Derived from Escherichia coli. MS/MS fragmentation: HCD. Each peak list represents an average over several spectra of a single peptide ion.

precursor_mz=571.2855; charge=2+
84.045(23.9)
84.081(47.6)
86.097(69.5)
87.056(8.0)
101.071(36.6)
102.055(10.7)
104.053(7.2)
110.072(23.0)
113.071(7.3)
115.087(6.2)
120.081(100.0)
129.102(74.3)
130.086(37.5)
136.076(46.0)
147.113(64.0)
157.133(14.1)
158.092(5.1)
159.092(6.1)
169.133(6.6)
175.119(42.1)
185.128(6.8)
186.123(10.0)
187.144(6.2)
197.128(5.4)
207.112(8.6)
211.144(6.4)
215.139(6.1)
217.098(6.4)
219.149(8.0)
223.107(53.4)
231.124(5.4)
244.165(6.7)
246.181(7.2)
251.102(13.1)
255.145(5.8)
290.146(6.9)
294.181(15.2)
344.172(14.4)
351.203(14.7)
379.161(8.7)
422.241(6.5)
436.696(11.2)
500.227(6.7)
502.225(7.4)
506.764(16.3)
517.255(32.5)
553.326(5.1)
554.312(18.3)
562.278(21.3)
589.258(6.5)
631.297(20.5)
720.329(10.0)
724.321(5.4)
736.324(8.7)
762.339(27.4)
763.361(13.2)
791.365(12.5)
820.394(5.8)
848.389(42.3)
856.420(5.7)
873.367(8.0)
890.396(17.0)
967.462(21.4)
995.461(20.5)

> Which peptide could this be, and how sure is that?
ERGETFAGFK
How sure: high

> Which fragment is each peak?
mz,ion
147.11,y1
294.18,y2
351.20,y3
422.24,y4
856.42,y8
506.76,y9^2
720.33,b6
791.37,b7
848.39,b8
995.46,b9
129.10,y1-18
130.09,y1-17
102.06,a1
820.39,a8
967.46,a9
562.28,precursor-18^2
84.05,imm(E-18)
84.08,imm(K-17)
120.08,imm(F)

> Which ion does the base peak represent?
At m/z 120.081: imm(F), corresponding to the immonium ion of phenylalanine.

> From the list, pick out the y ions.
y1, y2, y3, y4, y8 and y9.

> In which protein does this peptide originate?
Ribonucleoside-diphosphate reductase 2 subunit alpha (nrdE, P39452), residues 515 to 524.